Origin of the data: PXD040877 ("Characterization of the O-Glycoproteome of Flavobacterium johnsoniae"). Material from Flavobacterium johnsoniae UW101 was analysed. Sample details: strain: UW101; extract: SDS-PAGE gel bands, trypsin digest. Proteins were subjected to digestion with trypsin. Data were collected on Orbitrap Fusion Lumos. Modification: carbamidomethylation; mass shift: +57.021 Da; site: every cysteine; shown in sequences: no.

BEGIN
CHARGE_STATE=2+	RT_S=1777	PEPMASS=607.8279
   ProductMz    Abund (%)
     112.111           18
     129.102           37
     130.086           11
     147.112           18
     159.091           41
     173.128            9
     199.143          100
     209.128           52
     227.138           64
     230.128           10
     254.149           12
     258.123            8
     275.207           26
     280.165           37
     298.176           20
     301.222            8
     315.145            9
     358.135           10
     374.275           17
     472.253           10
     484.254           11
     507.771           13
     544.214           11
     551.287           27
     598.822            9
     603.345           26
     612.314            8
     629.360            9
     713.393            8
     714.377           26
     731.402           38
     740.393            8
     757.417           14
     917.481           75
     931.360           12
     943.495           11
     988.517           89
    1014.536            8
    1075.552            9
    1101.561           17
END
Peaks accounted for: a1 112.111; y1-H2O 129.102; y1-NH3 130.086; y1 147.112; immonium W 159.091; a2 199.143; b2-H2O 209.128; b2 227.138; int AW-CO 230.128; int AW 258.123; y2 275.207; b3-H2O 280.165; b3 298.176; int WQ 315.145; int QND 358.135; y3 374.275; b4 484.254; int WQND 544.214; p-H2O^2 598.822; y5 603.345; b5 612.314; y6-H2O 713.393; y6-NH3 714.377; y6 731.402; y7 917.481; y8 988.517; y9 1075.552
What it could be: {"[+26.0157]-LSAWQNDVKK": 0.35}
Observed mass: 1213.641 Da